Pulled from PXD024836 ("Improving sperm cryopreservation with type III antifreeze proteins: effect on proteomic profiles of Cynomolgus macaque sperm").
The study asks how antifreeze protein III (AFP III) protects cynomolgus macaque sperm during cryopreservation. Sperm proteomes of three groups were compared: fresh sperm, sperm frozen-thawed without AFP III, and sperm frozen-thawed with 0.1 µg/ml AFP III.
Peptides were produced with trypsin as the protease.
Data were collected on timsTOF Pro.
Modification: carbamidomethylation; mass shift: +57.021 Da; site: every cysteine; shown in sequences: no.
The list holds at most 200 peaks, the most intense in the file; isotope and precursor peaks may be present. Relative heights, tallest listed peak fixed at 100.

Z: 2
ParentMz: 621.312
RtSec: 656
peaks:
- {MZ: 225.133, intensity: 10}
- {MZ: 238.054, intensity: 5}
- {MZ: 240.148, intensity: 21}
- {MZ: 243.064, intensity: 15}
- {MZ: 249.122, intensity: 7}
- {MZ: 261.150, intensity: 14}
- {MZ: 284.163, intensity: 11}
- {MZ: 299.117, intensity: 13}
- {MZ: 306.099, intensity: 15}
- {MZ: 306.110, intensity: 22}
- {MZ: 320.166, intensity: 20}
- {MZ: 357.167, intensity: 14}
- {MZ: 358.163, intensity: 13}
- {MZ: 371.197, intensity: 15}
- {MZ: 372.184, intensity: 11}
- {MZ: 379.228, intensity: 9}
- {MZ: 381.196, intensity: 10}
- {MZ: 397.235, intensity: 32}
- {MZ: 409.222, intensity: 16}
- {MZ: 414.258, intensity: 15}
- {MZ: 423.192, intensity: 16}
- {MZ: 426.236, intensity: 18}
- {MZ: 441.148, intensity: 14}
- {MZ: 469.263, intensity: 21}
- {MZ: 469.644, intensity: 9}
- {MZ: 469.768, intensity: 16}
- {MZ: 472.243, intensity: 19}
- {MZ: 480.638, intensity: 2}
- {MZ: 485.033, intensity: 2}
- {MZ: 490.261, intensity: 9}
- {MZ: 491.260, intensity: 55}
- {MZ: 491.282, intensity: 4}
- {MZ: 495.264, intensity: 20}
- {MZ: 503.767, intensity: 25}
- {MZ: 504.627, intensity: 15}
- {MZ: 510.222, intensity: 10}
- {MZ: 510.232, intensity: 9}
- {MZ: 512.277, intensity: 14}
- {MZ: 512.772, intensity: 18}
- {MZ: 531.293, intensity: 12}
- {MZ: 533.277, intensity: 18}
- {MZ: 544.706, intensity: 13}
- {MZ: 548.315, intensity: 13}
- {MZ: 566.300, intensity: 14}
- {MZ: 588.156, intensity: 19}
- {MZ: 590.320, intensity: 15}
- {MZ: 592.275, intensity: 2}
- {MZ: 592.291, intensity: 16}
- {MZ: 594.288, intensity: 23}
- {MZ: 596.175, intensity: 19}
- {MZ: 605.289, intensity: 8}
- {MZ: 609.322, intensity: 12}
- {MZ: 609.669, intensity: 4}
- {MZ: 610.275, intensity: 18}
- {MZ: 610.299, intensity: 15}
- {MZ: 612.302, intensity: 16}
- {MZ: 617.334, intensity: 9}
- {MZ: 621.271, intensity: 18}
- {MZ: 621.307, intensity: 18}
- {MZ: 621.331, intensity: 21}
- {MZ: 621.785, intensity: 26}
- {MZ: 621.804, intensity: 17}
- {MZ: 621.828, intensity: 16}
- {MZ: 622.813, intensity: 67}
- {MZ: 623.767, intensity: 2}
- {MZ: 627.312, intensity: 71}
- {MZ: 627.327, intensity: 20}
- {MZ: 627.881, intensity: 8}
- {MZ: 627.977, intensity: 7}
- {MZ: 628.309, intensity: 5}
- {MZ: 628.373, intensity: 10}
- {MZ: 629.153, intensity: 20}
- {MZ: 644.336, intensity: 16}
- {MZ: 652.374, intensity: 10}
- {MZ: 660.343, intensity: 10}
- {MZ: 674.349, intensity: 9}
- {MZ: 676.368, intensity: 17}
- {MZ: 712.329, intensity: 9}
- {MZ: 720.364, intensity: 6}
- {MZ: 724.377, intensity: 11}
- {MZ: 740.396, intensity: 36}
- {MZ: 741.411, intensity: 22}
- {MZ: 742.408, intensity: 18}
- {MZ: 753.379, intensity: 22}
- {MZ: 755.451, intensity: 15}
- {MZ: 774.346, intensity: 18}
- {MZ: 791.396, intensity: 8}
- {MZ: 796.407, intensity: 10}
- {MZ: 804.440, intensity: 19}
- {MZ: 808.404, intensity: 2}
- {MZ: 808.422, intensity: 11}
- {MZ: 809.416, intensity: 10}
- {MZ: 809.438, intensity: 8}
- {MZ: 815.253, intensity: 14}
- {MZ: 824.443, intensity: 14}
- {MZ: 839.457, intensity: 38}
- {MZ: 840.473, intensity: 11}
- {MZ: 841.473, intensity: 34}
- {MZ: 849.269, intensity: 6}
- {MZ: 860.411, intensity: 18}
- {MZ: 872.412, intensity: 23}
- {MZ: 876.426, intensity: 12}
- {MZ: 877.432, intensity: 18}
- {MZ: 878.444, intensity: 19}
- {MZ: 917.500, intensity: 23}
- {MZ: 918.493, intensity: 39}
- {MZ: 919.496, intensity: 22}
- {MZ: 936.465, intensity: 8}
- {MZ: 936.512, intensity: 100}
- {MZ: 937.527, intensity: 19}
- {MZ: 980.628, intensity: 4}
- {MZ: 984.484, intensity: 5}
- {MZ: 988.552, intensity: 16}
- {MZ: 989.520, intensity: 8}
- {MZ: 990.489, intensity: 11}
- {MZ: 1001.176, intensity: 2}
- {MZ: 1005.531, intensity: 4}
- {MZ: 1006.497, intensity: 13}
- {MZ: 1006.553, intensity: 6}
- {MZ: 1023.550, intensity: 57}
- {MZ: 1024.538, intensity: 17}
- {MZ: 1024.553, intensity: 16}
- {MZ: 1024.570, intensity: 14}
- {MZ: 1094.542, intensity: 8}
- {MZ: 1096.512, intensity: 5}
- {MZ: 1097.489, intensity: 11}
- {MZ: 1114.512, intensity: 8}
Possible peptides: {"SMSPVLHTQNK": "confident"}
Modifications: none; Elemental formula: C52H88N16O17S; Calculated mass: 1240.6234 Da; Matched intensity: 25%; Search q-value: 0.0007; Neutral mass: 1240.609 Da; Specificity: one end was not made by the enzyme
Explained peaks: 936.512 y8; 1023.550 y9; 918.493 y8-H2O; 839.457 y7; 740.396 y6; 503.767 y9-NH3(2+); 919.496 y8-H2O M+1; 306.110 b3; 627.327 y5; 472.243 y4-H2O; 676.368 int PVLHTQ; 1024.553 y9 M+1; 612.302 p-H2O(2+); 610.299 y5-NH3; 261.150 y2; 512.277 y9(2+); 548.315 int PVLHT; 609.322 y5-H2O; 372.184 y3-NH3; 490.261 y4; 1005.531 y9-H2O